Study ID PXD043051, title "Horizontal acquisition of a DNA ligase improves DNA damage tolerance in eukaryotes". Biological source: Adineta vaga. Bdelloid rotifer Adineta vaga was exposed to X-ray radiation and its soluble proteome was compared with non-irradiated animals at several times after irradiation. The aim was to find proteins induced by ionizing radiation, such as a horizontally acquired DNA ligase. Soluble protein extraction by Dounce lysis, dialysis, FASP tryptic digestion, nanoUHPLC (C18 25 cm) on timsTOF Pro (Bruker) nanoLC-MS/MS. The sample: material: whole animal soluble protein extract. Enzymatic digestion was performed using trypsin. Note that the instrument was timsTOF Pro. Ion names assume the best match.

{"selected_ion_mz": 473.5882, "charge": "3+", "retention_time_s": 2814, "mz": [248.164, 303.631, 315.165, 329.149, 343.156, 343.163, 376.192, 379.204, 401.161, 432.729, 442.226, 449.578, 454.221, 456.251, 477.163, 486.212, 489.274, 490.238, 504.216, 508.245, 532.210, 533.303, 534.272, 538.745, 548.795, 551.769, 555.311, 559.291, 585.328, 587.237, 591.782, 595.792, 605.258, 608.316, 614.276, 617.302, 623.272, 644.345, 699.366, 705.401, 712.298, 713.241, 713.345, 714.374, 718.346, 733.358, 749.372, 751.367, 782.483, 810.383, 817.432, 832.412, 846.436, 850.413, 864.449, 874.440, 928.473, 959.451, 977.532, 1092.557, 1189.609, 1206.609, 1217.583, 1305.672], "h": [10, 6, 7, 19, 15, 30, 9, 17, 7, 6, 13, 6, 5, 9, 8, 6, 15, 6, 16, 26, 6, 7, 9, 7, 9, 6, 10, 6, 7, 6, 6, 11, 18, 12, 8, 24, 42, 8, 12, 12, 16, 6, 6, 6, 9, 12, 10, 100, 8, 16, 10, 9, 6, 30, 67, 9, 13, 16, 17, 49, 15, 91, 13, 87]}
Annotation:
y2 +TK 248.16
y3 +M 379.20
y4 +E 508.25
y5 +D 623.27
y6 +K 751.37
y6²⁺ 376.19
y7 +L 864.45
y7²⁺ 432.73
y8 +L 977.53
y8²⁺ 489.27
y9 +D 1092.56
y10 +N 1206.61
y11 +V 1305.67
b4 442.23
b5 +L 555.31
y4-H2O 490.24
y5-H2O 605.26
y5-NH3²⁺ 303.63
y6-H2O 733.36
y7-H2O 846.44
y11-H2O²⁺ 644.35
int VND 329.15
int NDL 343.16
int DEMT 477.16
int KDEM 504.22
Candidate: LVNDLLKDEMTK (near certain)
Modified residues: none
Formula: C61H107N15O21S
Theoretical neutral mass: 1417.7487 Da
Neutral mass: 1417.743 Da
Order not shown by the fragments: T11-K12